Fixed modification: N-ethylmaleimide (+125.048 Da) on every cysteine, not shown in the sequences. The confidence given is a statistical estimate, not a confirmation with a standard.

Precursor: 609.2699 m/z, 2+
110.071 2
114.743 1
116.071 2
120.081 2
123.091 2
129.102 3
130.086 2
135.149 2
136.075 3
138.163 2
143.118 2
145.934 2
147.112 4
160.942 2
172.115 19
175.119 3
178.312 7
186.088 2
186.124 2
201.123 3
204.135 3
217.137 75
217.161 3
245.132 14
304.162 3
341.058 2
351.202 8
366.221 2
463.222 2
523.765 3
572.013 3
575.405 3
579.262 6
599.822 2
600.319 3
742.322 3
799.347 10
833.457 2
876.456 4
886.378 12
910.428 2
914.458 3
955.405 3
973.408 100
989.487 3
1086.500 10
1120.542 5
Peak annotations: 147.112 y1; 204.135 y2; 351.202 y3; 579.262 y4; 742.322 y5; 799.347 y6; 886.378 y7; 973.408 y8; 1086.500 y9; 245.132 b2; 129.102 y1-H2O; 130.086 y1-NH3; 186.124 y2-H2O; 955.405 y8-H2O; 217.137 a2; 201.123 internal-IS; 120.081 Imm-F; 136.075 Imm-Y
Potential peptides:
1. MISSGYCFGK, probability 99%
Calculated mass: 1216.5257 Da
Explained intensity: 75%
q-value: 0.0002

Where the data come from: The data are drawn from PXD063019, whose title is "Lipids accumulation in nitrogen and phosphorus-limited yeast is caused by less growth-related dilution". The study's record names Yarrowia lipolytica and Rhodotorula toruloides. The sample: strain: IFO0880; material: cells; method: label-free data-dependent acquisition, Orbitrap Fusion Lumos. The proteins had been digested by trypsin. Tandem mass spectra were obtained by HCD.